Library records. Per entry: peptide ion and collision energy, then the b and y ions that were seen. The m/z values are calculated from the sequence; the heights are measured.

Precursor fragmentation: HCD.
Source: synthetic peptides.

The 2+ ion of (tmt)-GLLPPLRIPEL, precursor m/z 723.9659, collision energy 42
261.145  2 <y2>
287.192  39 <b1>
358.197  19 <y3>
400.276  84 <b2>
471.281  2 <y4>
488.829  40 <b7²⁺>
513.360  100 <b3>
545.371  3 <b8²⁺>
610.413  4 <b4>
627.382  3 <y5>
658.419  3 <b10²⁺>
820.549  5 <b6>
837.519  7 <y7>
934.572  35 <y8>
1047.656  6 <y9>
1160.740  3 <y10>

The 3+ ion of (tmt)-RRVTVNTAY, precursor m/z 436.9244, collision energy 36
182.081  54 <y1>
253.118  4 <y2>
271.690  3 <b2²⁺>
371.748  5 <b4²⁺>
386.271  3 <b1>
421.282  13 <b5²⁺>
478.304  100 <b6²⁺>
528.827  37 <b7²⁺>
564.346  6 <b8²⁺>
955.600  2 <b6>

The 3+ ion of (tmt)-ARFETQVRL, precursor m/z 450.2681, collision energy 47
132.102  13 <y1>
229.158  76 <b2²⁺>
258.169  4 <y4²⁺>
288.203  27 <y2>
301.207  100 <b1>
302.692  13 <b3²⁺>
367.213  87 <b4²⁺>
387.271  29 <y3>
417.737  36 <b5²⁺>
481.766  42 <b6²⁺>
515.330  31 <y4>
616.378  40 <y5>
745.420  20 <y6>
834.467  9 <b5>
892.489  16 <y7>

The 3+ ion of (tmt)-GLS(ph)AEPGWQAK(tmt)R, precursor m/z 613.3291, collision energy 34
175.119  25 <y1>
287.192  7 <b1>
302.211  2 <y3²⁺>
366.240  3 <y4²⁺>
400.276  8 <b2>
459.280  4 <y5²⁺>
536.317  100 <y7²⁺>
600.838  4 <y8²⁺>
636.357  12 <y9²⁺>
731.473  3 <y4>
767.354  7 <b5>
832.434  2 <b11²⁺>
974.573  2 <y6>
1071.626  7 <y7>

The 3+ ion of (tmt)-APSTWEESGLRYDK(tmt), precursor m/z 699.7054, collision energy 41
301.207  98 <b1>
376.276  100 <y1>
398.260  10 <b2>
485.292  19 <b3>
491.303  28 <y2>
534.306  31 <y7²⁺>
586.340  50 <b4>
598.827  15 <y8²⁺>
654.366  40 <y3>
756.388  5 <y10²⁺>
772.419  22 <b5>
806.912  6 <y11²⁺>
861.420  6 <b13²⁺>
898.954  33 <y13²⁺>
901.462  17 <b6>
1030.504  5 <b7>
1196.647  5 <y8>

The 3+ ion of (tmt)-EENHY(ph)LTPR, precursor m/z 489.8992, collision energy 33
175.119  17 <y1>
272.172  37 <y2>
359.213  11 <b1>
370.182  75 <b4²⁺>
373.219  29 <y3>
433.700  45 <y6²⁺>
486.303  100 <y4>
488.255  32 <b2>
490.721  17 <y7²⁺>
491.697  87 <b5²⁺>
548.239  17 <b6²⁺>
555.242  3 <y8²⁺>
598.763  10 <b7²⁺>
602.298  98 <b3>
647.289  6 <b8²⁺>
729.333  69 <y5>
739.357  15 <b4>
866.392  3 <y6>

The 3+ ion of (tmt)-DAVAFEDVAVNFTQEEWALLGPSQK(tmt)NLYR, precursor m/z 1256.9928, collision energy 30
515.303  50 <b3>
586.340  50 <b4>
646.370  50 <y9²⁺>
862.451  25 <b6>
977.478  50 <b7>
1076.546  50 <b8>
1147.583  50 <b9>
1234.711  50 <y8>
1246.652  50 <b10>
1291.732  100 <y9>
1404.816  25 <y10>

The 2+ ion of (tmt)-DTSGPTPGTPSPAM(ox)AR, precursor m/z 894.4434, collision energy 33
175.119  35 <y1>
246.156  18 <y2>
345.197  96 <b1>
393.191  2 <y3>
446.245  46 <b2>
464.229  1 <y4>
500.748  3 <y10²⁺>
533.277  59 <b3>
561.281  11 <y5>
590.298  62 <b4>
648.313  2 <y6>
687.351  9 <b5>
722.348  1 <y15²⁺>
745.366  33 <y7>
788.399  100 <b6>
846.414  6 <y8>
903.435  4 <y9>
942.473  12 <b8>
1000.488  37 <y10>
1043.521  40 <b9>
1198.589  9 <y12>
1227.605  13 <b11>
1255.610  11 <y13>
1342.642  6 <y14>
1395.695  2 <b13>
1443.690  7 <y15>

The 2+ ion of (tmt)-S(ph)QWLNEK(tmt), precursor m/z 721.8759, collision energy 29
376.276  97 <y1>
397.169  80 <b1>
505.318  42 <y2>
525.227  9 <b2>
619.361  100 <y3>
711.306  36 <b3>
732.445  82 <y4>
824.391  32 <b4>
918.525  67 <y5>
938.433  15 <b5>
1046.583  61 <y6>
1067.476  16 <b6>

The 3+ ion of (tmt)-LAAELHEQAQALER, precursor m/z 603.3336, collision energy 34
175.119  25 <y1>
304.162  5 <y2>
343.254  7 <b1>
414.291  8 <b2>
417.246  6 <y3>
432.761  52 <b6²⁺>
485.328  15 <b3>
488.283  17 <y4>
497.282  47 <b7²⁺>
541.273  38 <y9²⁺>
561.311  31 <b8²⁺>
596.830  24 <b9²⁺>
597.815  21 <y10²⁺>
614.371  100 <b4>
616.341  19 <y5>
660.859  13 <b10²⁺>
687.378  37 <y6>
696.378  12 <b11²⁺>
697.855  11 <y12²⁺>
727.455  80 <b5>
733.373  3 <y13²⁺>
752.920  2 <b12²⁺>
815.437  43 <y7>
817.441  5 <b13²⁺>
864.514  3 <b6>
944.480  46 <y8>
993.557  1 <b7>
1081.538  7 <y9>